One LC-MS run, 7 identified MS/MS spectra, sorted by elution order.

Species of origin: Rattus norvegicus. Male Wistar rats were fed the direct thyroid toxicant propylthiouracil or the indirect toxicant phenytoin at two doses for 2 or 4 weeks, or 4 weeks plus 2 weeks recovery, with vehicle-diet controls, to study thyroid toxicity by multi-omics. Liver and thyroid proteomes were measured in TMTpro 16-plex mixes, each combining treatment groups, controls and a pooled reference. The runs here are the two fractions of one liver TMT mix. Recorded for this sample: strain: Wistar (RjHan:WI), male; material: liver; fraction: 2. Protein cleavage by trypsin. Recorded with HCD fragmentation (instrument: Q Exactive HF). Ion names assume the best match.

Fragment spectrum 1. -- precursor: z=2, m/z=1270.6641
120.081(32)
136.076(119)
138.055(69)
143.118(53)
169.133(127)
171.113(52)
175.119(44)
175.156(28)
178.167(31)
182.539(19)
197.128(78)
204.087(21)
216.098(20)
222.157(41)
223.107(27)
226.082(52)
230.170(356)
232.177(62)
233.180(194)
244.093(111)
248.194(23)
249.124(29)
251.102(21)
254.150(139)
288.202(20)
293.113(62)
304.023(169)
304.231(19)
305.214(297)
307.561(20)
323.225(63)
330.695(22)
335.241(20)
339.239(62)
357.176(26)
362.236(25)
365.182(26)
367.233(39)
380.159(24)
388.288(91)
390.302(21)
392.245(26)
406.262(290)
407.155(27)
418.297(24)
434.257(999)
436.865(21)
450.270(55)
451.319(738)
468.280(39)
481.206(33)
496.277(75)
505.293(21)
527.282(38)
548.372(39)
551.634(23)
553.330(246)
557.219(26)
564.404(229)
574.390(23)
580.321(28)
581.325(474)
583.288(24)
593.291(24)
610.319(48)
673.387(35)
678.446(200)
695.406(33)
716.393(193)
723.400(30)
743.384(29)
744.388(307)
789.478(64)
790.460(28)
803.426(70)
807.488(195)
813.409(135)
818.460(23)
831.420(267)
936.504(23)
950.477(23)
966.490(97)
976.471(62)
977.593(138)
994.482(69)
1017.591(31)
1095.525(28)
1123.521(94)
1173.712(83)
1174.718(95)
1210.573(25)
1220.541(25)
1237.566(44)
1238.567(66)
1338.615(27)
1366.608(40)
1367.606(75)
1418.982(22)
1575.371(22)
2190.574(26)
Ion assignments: 434.26 is b1 | 451.32 is y1 | 581.33 is b2 | 744.39 is b3 | 305.21 is cleaved tag | 406.26 is a1 | 831.42 is b4 | 553.33 is a2 | 564.40 is y2 | 678.45 is y3 | 807.49 is y4 | 716.39 is a3 | 254.15 is PVG internal | 977.59 is y6 | 813.41 is b4-H2O | 169.13 is PV-CO internal | 136.08 is immonium Y | 244.09 is EN internal | 966.49 is a5 | 1174.72 is y8 isotope | 1123.52 is b6 | 1173.71 is y8 | 197.13 is PV internal | 496.28 is PVGIE internal | 1367.61 is b8 isotope | 803.43 is a4 | 994.48 is b5 | 1238.57 is b7 isotope | 789.48 is y4-H2O | 293.11 is YE internal | 976.47 is b5-H2O | 143.12 is GI-CO internal | 171.11 is GI internal | 226.08 is EN-H2O internal | 610.32 is PVGIEN internal | 1237.57 is b7 | 1366.61 is b8 | 367.23 is PVGI internal | 120.08 is immonium F | 790.46 is y4-NH3 | 1095.53 is a6 | 407.16 is YEN internal | 223.11 is YS-CO internal | 1338.62 is a8 | 357.18 is IEN internal | 1220.54 is b7-NH3 | 251.10 is YS internal | 216.10 is EN-CO internal
Ranking:
- (tmtpro)-EFYSYENEPVGIENLK(tmtpro) isolated at M+1, confident
Share of listed intensity explained: 75%
Protein match: Microsomal triglyceride transfer protein large subunit (Mttp, D4A1W8)
Observed mass: 2539.314 Da (M+1 peak)

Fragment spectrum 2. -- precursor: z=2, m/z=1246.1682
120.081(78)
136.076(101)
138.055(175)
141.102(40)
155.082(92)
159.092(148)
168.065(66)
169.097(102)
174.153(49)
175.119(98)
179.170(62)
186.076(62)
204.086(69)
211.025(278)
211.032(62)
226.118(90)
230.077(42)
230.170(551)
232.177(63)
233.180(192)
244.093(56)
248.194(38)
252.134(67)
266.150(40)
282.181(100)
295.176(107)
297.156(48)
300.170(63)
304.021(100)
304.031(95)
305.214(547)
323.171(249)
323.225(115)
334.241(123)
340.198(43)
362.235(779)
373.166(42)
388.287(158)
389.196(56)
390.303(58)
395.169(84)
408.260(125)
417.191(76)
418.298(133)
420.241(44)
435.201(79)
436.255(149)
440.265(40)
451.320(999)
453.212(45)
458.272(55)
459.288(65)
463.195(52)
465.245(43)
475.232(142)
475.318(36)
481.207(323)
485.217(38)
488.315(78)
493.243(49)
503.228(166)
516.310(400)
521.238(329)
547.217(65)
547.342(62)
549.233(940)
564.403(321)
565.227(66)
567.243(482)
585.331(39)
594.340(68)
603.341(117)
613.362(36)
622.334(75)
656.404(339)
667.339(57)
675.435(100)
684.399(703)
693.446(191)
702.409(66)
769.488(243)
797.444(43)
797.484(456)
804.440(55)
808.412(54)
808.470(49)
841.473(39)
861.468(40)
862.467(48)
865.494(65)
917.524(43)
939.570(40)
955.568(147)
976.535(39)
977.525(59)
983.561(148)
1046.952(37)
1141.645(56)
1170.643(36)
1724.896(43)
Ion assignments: 451.32 is y1 | 362.24 is b1 | 684.40 is b5 | 305.21 is cleaved tag | 797.48 is b6 | 516.31 is b3 | 656.40 is a5 | 564.40 is y2 | 323.17 is PGPA internal | 769.49 is a6 | 693.45 is y3 | 436.26 is PGPAL internal | 983.56 is b7 | 159.09 is immonium W | 955.57 is a7 | 334.24 is a1 | 282.18 is PAL internal | 675.44 is y3-H2O | 226.12 is GPA internal | 488.32 is a3 | 622.33 is PGPALW internal | 252.13 is PGP internal | 459.29 is b2 | 865.49 is y5 | 808.47 is y4 | 976.54 is y6-NH3 | 613.36 is b4
Ranking:
- (tmtpro)-GPGPALWWVNDQGDEIK(tmtpro) isolated at M+1, confident
Share of listed intensity explained: 47%
Observed mass: 2490.322 Da (M+1 peak)

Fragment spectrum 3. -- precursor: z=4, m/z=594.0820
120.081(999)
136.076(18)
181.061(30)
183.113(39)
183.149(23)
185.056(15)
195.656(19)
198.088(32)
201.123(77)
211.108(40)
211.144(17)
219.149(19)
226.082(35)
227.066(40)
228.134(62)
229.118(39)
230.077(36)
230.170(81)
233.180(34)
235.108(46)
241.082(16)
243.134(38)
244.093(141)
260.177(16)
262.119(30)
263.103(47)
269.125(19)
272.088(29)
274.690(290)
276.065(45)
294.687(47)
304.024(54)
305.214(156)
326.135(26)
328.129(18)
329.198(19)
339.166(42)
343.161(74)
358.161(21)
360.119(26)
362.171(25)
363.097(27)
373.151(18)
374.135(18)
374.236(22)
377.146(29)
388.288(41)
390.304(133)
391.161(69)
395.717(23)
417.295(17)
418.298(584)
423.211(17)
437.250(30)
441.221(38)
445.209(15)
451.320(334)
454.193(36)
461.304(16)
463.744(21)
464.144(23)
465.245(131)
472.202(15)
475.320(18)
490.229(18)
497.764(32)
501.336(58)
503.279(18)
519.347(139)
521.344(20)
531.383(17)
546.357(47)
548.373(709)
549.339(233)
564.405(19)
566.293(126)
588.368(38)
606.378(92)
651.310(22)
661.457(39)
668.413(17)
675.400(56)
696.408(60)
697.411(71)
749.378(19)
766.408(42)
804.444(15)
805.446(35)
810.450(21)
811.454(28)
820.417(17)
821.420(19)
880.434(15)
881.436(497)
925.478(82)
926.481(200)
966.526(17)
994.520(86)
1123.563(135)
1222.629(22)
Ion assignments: 120.08 is immonium F | 548.37 is y2 | 418.30 is b1 | 881.44 is b5 | 451.32 is y1 | 274.69 is y2++ | 305.21 is cleaved tag | 244.09 is QD internal | 519.35 is b2 | 1123.56 is b7 | 390.30 is a1 | 606.38 is b3 | 994.52 is b6 | 201.12 is DI-CO internal | 343.16 is VQD internal | 391.16 is QDF internal | 228.13 is VQ internal | 501.34 is b2-H2O | 263.10 is DF internal | 235.11 is DF-CO internal | 276.07 is C(cam)D internal | 766.41 is b4 | 229.12 is DI internal | 661.46 is y3 | 243.13 is IE internal | 588.37 is b3-H2O | 363.10 is SC(cam)D internal | 362.17 is DFV internal | 183.15 is IP-CO internal | 464.14 is TSC(cam)D internal | 1222.63 is b8 | 358.16 is DIE internal | 490.23 is VQDF internal | 966.53 is a6 | 211.14 is IP internal | 472.20 is EVQD internal
Ranking:
- (tmtpro)-ITSC(cam)DIEVQDFVIPK(tmtpro) isolated at M+1, confident
Share of listed intensity explained: 68%
Observed mass: 2372.299 Da (M+1 peak)

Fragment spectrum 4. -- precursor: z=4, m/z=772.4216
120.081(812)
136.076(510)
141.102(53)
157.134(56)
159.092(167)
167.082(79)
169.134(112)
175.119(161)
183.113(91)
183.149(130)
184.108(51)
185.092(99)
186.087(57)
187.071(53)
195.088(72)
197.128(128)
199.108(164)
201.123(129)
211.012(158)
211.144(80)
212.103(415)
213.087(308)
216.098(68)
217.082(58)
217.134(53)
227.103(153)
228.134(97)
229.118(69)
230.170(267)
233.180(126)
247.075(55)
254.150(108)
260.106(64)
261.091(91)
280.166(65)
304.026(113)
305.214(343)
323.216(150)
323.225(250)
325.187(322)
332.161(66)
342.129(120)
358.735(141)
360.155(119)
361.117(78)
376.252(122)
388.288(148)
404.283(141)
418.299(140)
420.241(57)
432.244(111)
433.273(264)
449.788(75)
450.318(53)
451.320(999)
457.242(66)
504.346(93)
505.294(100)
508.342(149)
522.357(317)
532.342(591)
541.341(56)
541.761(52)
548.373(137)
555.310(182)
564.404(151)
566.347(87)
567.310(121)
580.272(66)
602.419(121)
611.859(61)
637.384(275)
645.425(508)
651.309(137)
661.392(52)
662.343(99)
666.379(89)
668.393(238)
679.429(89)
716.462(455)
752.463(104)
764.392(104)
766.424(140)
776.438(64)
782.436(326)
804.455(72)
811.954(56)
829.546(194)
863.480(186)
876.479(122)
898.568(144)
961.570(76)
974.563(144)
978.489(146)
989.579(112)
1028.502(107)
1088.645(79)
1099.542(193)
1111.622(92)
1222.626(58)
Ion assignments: 451.32 is y1 | 120.08 is immonium F | 532.34 is b2 | 136.08 is immonium Y | 645.43 is b3 | 716.46 is b4 | 305.21 is cleaved tag | 325.19 is PNL internal | 522.36 is y2 | 637.38 is y3 | 433.27 is b1 | 829.55 is b5 | 863.48 is y5 | 766.42 is y4 | 342.13 is PED internal | 360.16 is PDF internal | 989.58 is b6 | 432.24 is y5++ | 504.35 is a2 | 1088.65 is b7 | 1222.63 is y8
Ranking:
- (tmtpro)-QVLALC(cam)VYPNLLSSPDFPEDAK(tmtpro) isolated at M+2, confident
Share of listed intensity explained: 42%
Protein match: Alanine aminotransferase 1 (Gpt, P25409)
Observed mass: 3085.657 Da (M+2 peak)

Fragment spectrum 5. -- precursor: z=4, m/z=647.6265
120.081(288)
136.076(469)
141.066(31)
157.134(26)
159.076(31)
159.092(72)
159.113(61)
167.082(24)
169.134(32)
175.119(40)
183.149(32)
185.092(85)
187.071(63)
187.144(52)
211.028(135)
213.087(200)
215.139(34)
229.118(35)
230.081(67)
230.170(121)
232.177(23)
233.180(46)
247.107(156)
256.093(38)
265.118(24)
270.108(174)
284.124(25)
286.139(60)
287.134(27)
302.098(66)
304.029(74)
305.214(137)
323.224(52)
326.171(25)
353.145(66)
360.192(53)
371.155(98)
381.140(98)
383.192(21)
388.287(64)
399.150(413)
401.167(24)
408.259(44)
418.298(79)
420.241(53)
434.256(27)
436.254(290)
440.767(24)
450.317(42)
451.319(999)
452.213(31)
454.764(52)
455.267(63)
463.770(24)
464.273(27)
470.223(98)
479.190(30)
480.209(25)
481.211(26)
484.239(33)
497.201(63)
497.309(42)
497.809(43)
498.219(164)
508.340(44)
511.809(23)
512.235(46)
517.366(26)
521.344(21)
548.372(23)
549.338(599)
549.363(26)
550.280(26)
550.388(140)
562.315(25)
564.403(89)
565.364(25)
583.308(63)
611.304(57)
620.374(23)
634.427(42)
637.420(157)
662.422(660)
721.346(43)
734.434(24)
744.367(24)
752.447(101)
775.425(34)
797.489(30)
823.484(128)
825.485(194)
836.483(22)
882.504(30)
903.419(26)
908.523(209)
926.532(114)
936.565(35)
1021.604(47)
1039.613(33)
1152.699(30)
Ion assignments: 451.32 is y1 | 662.42 is b3 | 549.34 is b2 | 136.08 is immonium Y | 399.15 is PDGE internal | 436.25 is b1 | 908.52 is b5-H2O | 213.09 is PD internal | 825.49 is b4 | 270.11 is PDG internal | 498.22 is PDGEV internal | 637.42 is y3 | 247.11 is YT-H2O internal | 550.39 is y2 | 305.21 is cleaved tag | 823.48 is y5 | 926.53 is b5 | 752.45 is y4 | 185.09 is PD-CO internal | 302.10 is DGE internal | 187.07 is GE internal | 286.14 is GEV internal | 611.30 is PDGEVI internal | 187.14 is TI-CO internal | 1021.60 is b6-H2O | 408.26 is a1 | 634.43 is a3 | 229.12 is EV internal | 936.57 is y6 | 215.14 is TI internal | 1039.61 is b6 | 159.08 is GE-CO internal | 1152.70 is b7 | 797.49 is a4 | 326.17 is LPD internal | 734.43 is y4-H2O | 265.12 is YT internal | 401.17 is DGEV internal | 383.19 is LPDG internal | 521.34 is a2
Ranking:
- (tmtpro)-MLIYTILPDGEVIADSVK(tmtpro) isolated at M+2, confident
Share of listed intensity explained: 67%
Observed mass: 2586.477 Da (M+2 peak)

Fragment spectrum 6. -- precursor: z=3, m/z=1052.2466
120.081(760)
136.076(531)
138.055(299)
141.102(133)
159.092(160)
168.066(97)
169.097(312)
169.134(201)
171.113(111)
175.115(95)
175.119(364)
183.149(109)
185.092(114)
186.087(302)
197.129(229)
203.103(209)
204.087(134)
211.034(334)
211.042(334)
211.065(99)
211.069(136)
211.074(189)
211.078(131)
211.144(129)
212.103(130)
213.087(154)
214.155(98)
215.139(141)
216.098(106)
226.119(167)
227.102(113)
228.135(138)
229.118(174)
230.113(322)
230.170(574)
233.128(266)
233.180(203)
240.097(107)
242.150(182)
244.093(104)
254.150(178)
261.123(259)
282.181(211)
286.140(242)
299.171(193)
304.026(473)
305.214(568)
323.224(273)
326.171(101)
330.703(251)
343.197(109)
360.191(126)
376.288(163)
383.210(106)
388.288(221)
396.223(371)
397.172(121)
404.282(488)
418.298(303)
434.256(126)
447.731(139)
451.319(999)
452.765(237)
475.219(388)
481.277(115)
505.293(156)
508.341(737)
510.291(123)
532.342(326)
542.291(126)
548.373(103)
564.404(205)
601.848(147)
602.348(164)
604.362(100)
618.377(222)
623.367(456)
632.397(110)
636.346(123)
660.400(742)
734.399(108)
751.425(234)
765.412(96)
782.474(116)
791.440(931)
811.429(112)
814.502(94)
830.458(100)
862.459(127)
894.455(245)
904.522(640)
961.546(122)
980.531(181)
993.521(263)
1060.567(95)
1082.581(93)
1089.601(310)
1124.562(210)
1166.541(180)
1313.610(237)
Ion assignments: 451.32 is y1 | 791.44 is b4 | 660.40 is b3 | 508.34 is y2 | 904.52 is b5 | 305.21 is cleaved tag | 404.28 is b1 | 623.37 is y3 | 532.34 is b2 | 1089.60 is b7 | 286.14 is IDG internal | 751.43 is y4 | 299.17 is IGQ internal | 980.53 is y6 | 376.29 is a1 | 862.46 is y5-NH3 | 961.55 is b6 | 343.20 is ITQ internal | 734.40 is y4-NH3
Ranking:
- (tmtpro)-VQQMIGQIDGLITQLETTQQN(deam)GK(tmtpro) isolated at M+2, fairly confident
Share of listed intensity explained: 33%
Protein match: Mitochondrial proton/calcium exchanger protein (Letm1, Q5XIN6)
Observed mass: 3153.718 Da (M+2 peak)

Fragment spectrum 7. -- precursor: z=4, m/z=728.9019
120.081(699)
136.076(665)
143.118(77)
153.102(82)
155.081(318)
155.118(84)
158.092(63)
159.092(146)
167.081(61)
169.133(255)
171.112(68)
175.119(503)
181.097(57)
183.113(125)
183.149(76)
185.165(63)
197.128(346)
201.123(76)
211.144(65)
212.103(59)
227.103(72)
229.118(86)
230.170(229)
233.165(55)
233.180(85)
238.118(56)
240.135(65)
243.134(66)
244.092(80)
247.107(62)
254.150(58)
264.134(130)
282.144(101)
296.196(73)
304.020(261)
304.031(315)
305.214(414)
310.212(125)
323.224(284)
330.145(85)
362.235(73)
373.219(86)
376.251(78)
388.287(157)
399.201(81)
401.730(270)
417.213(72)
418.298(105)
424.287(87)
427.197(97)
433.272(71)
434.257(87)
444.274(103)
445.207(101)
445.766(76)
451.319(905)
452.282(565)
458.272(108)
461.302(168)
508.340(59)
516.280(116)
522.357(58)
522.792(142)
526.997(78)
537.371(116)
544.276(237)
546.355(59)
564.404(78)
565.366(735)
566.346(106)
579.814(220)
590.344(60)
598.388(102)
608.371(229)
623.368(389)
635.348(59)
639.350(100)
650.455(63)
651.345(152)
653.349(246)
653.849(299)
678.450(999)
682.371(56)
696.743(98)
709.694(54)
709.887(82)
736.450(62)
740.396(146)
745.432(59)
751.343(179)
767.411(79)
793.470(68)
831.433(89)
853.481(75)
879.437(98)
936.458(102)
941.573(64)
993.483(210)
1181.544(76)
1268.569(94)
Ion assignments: 678.45 is b3 | 565.37 is b2 | 120.08 is immonium F | 136.08 is immonium Y | 452.28 is b1 | 175.12 is y1 | 305.21 is cleaved tag | 544.28 is PPSYV internal | 993.48 is y9 | 651.35 is y5 | 264.13 is PPS-H2O internal | 310.21 is PVI internal | 537.37 is a2 | 936.46 is y8 | 445.21 is PPSY internal | 282.14 is PPS internal | 879.44 is y7 | 1268.57 is y12 | 424.29 is a1 | 330.15 is PMT internal | 1181.54 is y11 | 296.20 is VPV internal | 941.57 is b6-H2O | 158.09 is y1-NH3 | 650.46 is a3 | 212.10 is GGP internal
Ranking:
- (tmtpro)-FILPPSYVPVILSGMGGPMTFIDR isolated at M+1, fairly confident
Share of listed intensity explained: 41%
Observed mass: 2911.578 Da (M+1 peak)